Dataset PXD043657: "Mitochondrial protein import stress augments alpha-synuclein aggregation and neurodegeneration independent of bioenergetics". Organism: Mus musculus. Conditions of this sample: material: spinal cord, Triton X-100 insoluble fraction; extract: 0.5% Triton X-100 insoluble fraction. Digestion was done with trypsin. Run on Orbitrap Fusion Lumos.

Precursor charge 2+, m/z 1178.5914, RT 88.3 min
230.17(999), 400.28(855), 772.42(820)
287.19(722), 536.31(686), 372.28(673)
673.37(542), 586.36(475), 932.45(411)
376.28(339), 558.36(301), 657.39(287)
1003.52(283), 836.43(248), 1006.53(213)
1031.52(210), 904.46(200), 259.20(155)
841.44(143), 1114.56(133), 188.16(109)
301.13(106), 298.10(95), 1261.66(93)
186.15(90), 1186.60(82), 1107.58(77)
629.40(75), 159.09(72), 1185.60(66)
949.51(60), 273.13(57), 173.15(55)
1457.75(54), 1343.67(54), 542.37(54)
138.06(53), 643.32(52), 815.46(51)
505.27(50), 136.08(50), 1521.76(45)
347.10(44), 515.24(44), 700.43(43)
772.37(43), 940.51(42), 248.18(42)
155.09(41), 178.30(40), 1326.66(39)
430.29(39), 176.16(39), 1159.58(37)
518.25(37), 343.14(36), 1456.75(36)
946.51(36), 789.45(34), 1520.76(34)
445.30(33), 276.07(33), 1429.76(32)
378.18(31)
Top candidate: [TMT6plex]-GLWADC[Carbamidomethyl]VM[Oxidation]ATGLYHC[Carbamidomethyl]K[TMT6plex], 99%
Modifications: a TMT 6/10/11-plex tag on the N-terminus, carbamidomethylation on C6, oxidation on M8, carbamidomethylation on C15 and a TMT 6/10/11-plex tag on K16
Precursor error: +4.4 ppm
Bonds covered: 14 of 15
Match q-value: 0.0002
Protein: Claudin-11 (Cldn11, Q60771)
Position in protein: 51-66
Organism: Mus musculus
Order taken from the database: M8-A9
Peak identities:
376.28  y(1)
536.31  y(2)
673.37  y(3)
836.43  y(4)
949.51  y(5)
1006.53  y(6)
1107.58  y(7)
287.19  b(1)
400.28  b(2)
586.36  b(3)
657.39  b(4)
772.42  b(5)
932.45  b(6)
1031.52  b(7)
1261.66  y(9)-CH4SO
1520.76  y(11)-CH4SO
1114.56  b(8)-CH4SO
1185.60  b(9)-CH4SO
1343.67  b(11)-CH4SO
1456.75  b(12)-CH4SO
259.20  a(1)
372.28  a(2)
558.36  a(3)
629.40  a(4)
904.46  a(6)
1003.52  a(7)
273.13  internal YH-CO
276.07  internal DC[Carbamidomethyl]
298.10  internal HC[Carbamidomethyl]
301.13  internal YH
347.10  internal ADC[Carbamidomethyl]
136.08  imm Y
159.09  imm W
230.17  whole tag
1186.60  b(9)-CH4SO isotope
1457.75  b(12)-CH4SO isotope
1521.76  y(11)-CH4SO isotope